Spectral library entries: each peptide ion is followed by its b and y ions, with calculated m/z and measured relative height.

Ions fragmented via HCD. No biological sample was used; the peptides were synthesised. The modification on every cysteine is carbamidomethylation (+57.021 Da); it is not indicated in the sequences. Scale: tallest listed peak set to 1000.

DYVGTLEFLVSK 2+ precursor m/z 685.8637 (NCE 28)
mz[147.113]=111 = y1
mz[234.145]=222 = y2
mz[279.098]=889 = b2
mz[333.213]=111 = y3
mz[378.166]=148 = b3
mz[435.187]=37 = b4
mz[446.297]=37 = y4
mz[546.819]=37 = y10²⁺
mz[593.366]=111 = y5
mz[722.408]=222 = y6
mz[835.492]=148 = y7
mz[936.540]=185 = y8
mz[993.562]=1000 = y9
mz[1092.630]=333 = y10

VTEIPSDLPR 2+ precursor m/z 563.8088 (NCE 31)
mz[175.119]=20 = y1
mz[201.123]=110 = b2
mz[272.172]=30 = y2
mz[330.166]=180 = b3
mz[342.687]=100 = y6²⁺
mz[385.256]=130 = y3
mz[399.229]=20 = y7²⁺
mz[443.250]=30 = b4
mz[500.283]=20 = y4
mz[514.275]=50 = y9²⁺
mz[587.315]=40 = y5
mz[684.367]=1000 = y6
mz[797.452]=100 = y7
mz[926.494]=150 = y8
mz[1027.542]=40 = y9

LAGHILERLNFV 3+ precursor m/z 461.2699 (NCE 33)
mz[118.086]=250 = y1
mz[185.128]=110 = b2
mz[265.155]=140 = y2
mz[379.209]=480 = b4
mz[389.216]=40 = y6²⁺
mz[445.758]=240 = y7²⁺
mz[492.293]=190 = b5
mz[502.306]=170 = b9²⁺
mz[559.327]=1000 = b10²⁺
mz[570.830]=200 = y9²⁺
mz[599.341]=110 = y10²⁺
mz[605.377]=50 = b6
mz[632.862]=90 = b11²⁺
mz[634.859]=260 = y11²⁺
mz[648.383]=60 = y5
mz[734.420]=30 = b7
mz[777.425]=240 = y6
mz[890.521]=620 = b8
mz[1003.605]=450 = b9
mz[1117.648]=90 = b10

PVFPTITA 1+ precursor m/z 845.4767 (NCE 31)
mz[197.128]=590 = b2
mz[304.187]=110 = y3
mz[344.197]=600 = b3
mz[441.250]=200 = b4
mz[502.287]=1000 = y5
mz[542.297]=230 = b5
mz[649.356]=460 = y6
mz[655.381]=230 = b6

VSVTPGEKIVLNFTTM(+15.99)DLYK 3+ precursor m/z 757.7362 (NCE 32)
mz[147.113]=167 = y1
mz[187.108]=635 = b2
mz[286.176]=146 = b3
mz[310.176]=302 = y2
mz[387.224]=448 = b4
mz[423.260]=177 = y3
mz[517.747]=42 = y8²⁺
mz[538.287]=115 = y4
mz[670.341]=31 = b7
mz[685.323]=104 = y5
mz[786.370]=344 = y6
mz[798.436]=52 = b8
mz[801.434]=83 = y13²⁺
mz[865.955]=21 = y14²⁺
mz[887.418]=594 = y7
mz[894.466]=115 = y15²⁺
mz[911.520]=531 = b9
mz[942.992]=1000 = y16²⁺
mz[993.516]=385 = y17²⁺
mz[1010.588]=104 = b10
mz[1034.486]=281 = y8
mz[1043.050]=83 = y18²⁺
mz[1086.567]=167 = y19²⁺
mz[1123.672]=42 = b11
mz[1148.529]=396 = y9
mz[1237.715]=31 = b12
mz[1261.613]=333 = y10
mz[1360.682]=240 = y11
mz[1473.766]=94 = y12
mz[1601.861]=31 = y13
mz[1884.978]=21 = y16

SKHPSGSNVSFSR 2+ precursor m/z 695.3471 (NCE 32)
mz[175.119]=30 = y1
mz[216.134]=150 = b2
mz[353.193]=170 = b3
mz[496.251]=20 = y4
mz[519.254]=110 = y10²⁺
mz[587.784]=260 = y11²⁺
mz[853.416]=50 = y8
mz[940.448]=110 = y9
mz[1037.501]=1000 = y10
mz[1174.560]=40 = y11

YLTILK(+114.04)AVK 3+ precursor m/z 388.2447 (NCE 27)
mz[147.113]=410 = y1
mz[246.181]=170 = y2
mz[277.155]=340 = b2
mz[317.218]=310 = y3
mz[336.724]=70 = y5²⁺
mz[378.202]=160 = b3
mz[393.266]=40 = y6²⁺
mz[443.790]=50 = y7²⁺
mz[491.286]=30 = b4
mz[559.356]=540 = y4
mz[604.370]=30 = b5
mz[672.440]=1000 = y5
mz[785.524]=200 = y6
mz[886.572]=60 = y7

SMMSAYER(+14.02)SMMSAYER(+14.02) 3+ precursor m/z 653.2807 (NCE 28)
mz[189.135]=60 = y1
mz[219.080]=330 = b2
mz[350.120]=30 = b3
mz[437.152]=10 = b4
mz[481.241]=30 = y3
mz[552.278]=30 = y4
mz[579.773]=40 = y9²⁺
mz[639.310]=90 = y5
mz[644.295]=70 = y10²⁺
mz[725.826]=270 = y11²⁺
mz[761.345]=300 = y12²⁺
mz[770.350]=90 = y6
mz[804.861]=890 = y13²⁺
mz[870.381]=1000 = y14²⁺
mz[935.901]=30 = y15²⁺
mz[970.412]=20 = b8
mz[988.423]=40 = y8
mz[1057.444]=30 = b9

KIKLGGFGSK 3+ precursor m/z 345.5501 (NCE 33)
mz[147.113]=500 = y1
mz[219.621]=100 = y4²⁺
mz[234.145]=433 = y2
mz[242.186]=300 = b2
mz[291.166]=1000 = y3
mz[299.208]=67 = b6²⁺
mz[370.281]=33 = b3
mz[397.232]=300 = y8²⁺
mz[438.235]=267 = y4
mz[453.774]=33 = y9²⁺
mz[495.256]=233 = y5
mz[552.278]=766 = y6
mz[665.362]=766 = y7
mz[793.457]=133 = y8

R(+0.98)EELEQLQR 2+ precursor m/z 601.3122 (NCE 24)
mz[175.119]=360 = y1
mz[287.135]=180 = b2
mz[303.178]=430 = y2
mz[393.727]=30 = y6²⁺
mz[416.178]=90 = b3
mz[416.262]=390 = y3
mz[458.248]=180 = y7²⁺
mz[514.256]=30 = b8²⁺
mz[522.770]=110 = y8²⁺
mz[529.262]=50 = b4
mz[544.320]=640 = y4
mz[658.304]=40 = b5
mz[673.363]=1000 = y5
mz[786.447]=610 = y6
mz[899.447]=30 = b7
mz[915.489]=750 = y7
mz[1027.505]=20 = b8
mz[1044.532]=140 = y8

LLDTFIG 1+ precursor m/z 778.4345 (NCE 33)
mz[189.123]=200 = y2
mz[227.175]=940 = b2
mz[342.202]=960 = b3
mz[443.250]=1000 = b4
mz[590.318]=930 = b5

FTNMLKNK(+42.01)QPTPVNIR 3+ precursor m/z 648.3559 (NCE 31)
mz[175.119]=60 = y1
mz[249.123]=130 = b2
mz[288.203]=10 = y2
mz[299.687]=60 = y5²⁺
mz[363.166]=100 = b3
mz[398.737]=40 = y7²⁺
mz[402.246]=40 = y3
mz[494.207]=40 = b4
mz[510.271]=60 = b8²⁺
mz[598.367]=610 = y5
mz[668.888]=60 = y11²⁺
mz[699.415]=60 = y6
mz[725.430]=100 = y12²⁺
mz[771.411]=50 = b13²⁺
mz[790.951]=60 = y13²⁺
mz[796.468]=1000 = y7
mz[847.972]=150 = y14²⁺
mz[849.429]=50 = b7
mz[898.496]=40 = y15²⁺
mz[924.526]=70 = y8
mz[1019.534]=70 = b8
mz[1094.632]=30 = y9
mz[1147.593]=50 = b9
mz[1208.675]=80 = y10
mz[1336.770]=20 = y11